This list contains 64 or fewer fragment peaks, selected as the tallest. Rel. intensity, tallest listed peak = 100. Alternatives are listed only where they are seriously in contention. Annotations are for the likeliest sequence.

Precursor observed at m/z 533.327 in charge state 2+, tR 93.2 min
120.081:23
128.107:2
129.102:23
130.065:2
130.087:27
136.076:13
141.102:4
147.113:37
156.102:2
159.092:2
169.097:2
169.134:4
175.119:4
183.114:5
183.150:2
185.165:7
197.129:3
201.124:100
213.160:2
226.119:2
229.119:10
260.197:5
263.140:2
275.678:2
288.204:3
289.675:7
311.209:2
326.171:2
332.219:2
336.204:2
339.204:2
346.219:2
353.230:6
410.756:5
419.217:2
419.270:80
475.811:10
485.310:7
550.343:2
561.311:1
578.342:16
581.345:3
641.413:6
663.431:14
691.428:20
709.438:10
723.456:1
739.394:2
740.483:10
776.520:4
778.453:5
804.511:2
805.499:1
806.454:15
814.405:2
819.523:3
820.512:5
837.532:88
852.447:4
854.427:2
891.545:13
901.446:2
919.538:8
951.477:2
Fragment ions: 147.113: y1+ +K | 260.197: y2+ +I | 485.310: y5+ +PGA | 641.413: y6+ +R | 740.483: y7+ +V | 837.532: y8+ +P | 419.270: y8++ | 475.811: y9++ +L | 229.119: b2+ +DL | 326.171: b3+ +P | 581.345: b5+ +VR | 806.454: b8+ +PGA | 919.538: b9+ +I | 129.102: y1-H2O+ | 130.087: y1-NH3+ | 723.456: y7-NH3+ | 820.512: y8-NH3+ | 410.756: y8-NH3++ | 201.124: a2+ | 891.545: a9+ | 169.134: int. PV-CO | 197.129: int. PV | 226.119: int. PGA | 339.204: int. PGAI | 353.230: int. PVR | 578.342: int. PVRPGA
Best candidate: DLPVRPGAIK
Assignment confidence: secure, 99%
Modifications: none
Chemical formula: C48H84N14O13
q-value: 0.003

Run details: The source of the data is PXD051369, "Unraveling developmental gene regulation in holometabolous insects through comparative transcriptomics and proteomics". The sample originates from Bombyx mori. Sample details: material: whole animal; time: pupa, day 3 post-pupation; stage: pupa. Digestion enzyme: trypsin. The measurements used Orbitrap Exploris 480 as the mass spectrometer and HCD for fragmentation.